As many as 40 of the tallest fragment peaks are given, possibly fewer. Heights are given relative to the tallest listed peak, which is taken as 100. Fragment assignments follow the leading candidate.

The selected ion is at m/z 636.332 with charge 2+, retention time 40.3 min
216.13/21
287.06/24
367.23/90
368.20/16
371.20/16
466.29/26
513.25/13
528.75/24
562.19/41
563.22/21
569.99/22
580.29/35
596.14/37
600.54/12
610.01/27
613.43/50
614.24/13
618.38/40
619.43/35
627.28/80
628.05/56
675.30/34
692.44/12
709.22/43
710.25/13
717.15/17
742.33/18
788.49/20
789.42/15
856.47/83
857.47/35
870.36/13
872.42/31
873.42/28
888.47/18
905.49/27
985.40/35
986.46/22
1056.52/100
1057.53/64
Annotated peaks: 367.23 is y3 +TIK[+6.0201], 466.29 is y4 +V, 613.43 is y5 +F, 742.33 is y6 +E, 856.47 is y7 +N, 985.40 is y8 +E, 1056.52 is y9 +A, 528.75 is y9++, 216.13 is b2 +TN, 287.06 is b3 +A, 905.49 is b8, 513.25 is b5-NH3, 627.28 is parent-H2O++, 368.20 is y3 M+1, 614.24 is y5 M+1, 857.47 is y7 M+1, 986.46 is y8 M+1, 1057.53 is y9 M+1
Shortlist: {"TNAENEFVTIK[+6.0201]": 0.99}
Calculated mass: 1270.6501 Da; Explained intensity: 56%; Backbone bonds with an ion: 7 of 10; Precursor neutral mass: 1270.649 Da

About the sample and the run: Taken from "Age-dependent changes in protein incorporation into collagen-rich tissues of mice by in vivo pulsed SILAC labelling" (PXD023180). The sample derives from Mus musculus. Proteins were proteolysed with trypsin. Which fragmentation method? CID. MS2 resolution: low (0.5 m/z tolerance).